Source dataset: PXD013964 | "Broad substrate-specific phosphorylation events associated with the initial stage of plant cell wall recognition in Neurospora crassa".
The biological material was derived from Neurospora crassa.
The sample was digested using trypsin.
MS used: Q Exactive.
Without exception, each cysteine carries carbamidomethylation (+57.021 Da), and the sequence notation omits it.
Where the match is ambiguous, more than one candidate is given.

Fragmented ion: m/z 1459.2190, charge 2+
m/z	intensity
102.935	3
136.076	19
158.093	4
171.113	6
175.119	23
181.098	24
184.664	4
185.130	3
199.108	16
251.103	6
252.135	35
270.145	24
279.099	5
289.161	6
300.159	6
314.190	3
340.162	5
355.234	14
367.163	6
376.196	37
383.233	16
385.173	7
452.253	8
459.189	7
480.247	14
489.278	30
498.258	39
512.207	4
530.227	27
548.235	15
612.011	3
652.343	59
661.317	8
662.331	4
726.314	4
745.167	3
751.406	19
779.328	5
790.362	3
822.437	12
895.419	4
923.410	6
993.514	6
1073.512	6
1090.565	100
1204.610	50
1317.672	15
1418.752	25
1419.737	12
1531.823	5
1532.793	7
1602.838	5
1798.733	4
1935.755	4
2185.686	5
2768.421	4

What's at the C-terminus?
R (arginine).

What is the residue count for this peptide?
26 amino acid residues.

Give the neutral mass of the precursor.
2916.423 Da, i.e. (m/z − 1.00728) × 2.

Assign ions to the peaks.
| m/z | ion |
|---|---|
| 175.119 | y1 +R |
| 289.161 | y2 +N |
| 376.196 | y3 +S |
| 489.278 | y4 +L |
| 652.343 | y5 +Y |
| 751.406 | y6 +V |
| 822.437 | y7 +A |
| 993.514 | y9 +GN |
| 1090.565 | y10 +P |
| 1204.610 | y11 +N |
| 1317.672 | y12 +L |
| 1418.752 | y13 +T |
| 1531.823 | y14 +L |
| 1602.838 | y15 +A |
| 279.099 | b2 +DY |
| 548.235 | b5 +PTA |
| 661.317 | b6 +I |
| 923.410 | b8 +DF |
| 158.093 | y1-NH3 |
| 459.189 | b4-H2O |
| 530.227 | b5-H2O |
| 251.103 | a2 |
| 895.419 | a8 |
| 171.113 | AV internal |
| 181.098 | PT-H2O internal |
| 185.130 | AI internal |
| 199.108 | PT internal |
| 252.135 | PTA-H2O internal |
| 270.145 | PTA internal |
| 340.162 | PGNA internal |
| 498.258 | PTAID internal |
| 136.076 | Y immonium |

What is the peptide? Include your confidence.
1. DYPTAIDFYTQALTLNPGNAVYLSNR | confident

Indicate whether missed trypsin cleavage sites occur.
None.